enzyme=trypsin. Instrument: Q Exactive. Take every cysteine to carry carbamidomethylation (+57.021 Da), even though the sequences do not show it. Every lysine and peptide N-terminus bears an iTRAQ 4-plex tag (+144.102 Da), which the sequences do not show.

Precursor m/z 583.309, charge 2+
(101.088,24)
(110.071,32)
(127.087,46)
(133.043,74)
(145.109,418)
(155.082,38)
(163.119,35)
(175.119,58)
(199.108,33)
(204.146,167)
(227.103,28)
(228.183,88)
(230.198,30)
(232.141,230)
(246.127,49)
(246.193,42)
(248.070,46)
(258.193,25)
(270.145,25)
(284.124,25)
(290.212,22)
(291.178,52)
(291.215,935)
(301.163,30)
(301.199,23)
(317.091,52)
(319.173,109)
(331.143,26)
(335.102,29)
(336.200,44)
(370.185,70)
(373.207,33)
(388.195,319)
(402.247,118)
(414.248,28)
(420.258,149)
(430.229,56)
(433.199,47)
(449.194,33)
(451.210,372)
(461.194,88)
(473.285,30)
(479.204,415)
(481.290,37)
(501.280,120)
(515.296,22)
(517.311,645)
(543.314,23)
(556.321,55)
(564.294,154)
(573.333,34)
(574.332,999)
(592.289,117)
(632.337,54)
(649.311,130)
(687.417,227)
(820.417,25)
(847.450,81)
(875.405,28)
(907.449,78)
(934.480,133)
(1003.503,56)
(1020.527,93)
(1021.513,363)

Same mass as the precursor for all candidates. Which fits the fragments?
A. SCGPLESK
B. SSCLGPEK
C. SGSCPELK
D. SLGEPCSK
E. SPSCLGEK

B, namely SSCLGPEK.

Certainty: 99%
Ions assigned:
291.215: y1
420.258: y2
517.311: y3
574.332: y4
687.417: y5
847.450: y6
934.480: y7
232.141: b1
319.173: b2
479.204: b3
592.289: b4
649.311: b5
875.405: b7
402.247: y2-H2O
556.321: y4-H2O
301.163: b2-H2O
461.194: b3-H2O
204.146: a1
291.178: a2
451.210: a3
564.294: a4
127.087: int(GP-CO)
155.082: int(GP)
199.108: int(PE-CO)
227.103: int(PE)
248.070: int(SC)
284.124: int(GPE)
331.143: int(CLG)
133.043: imm C(cam)
145.109: intact tag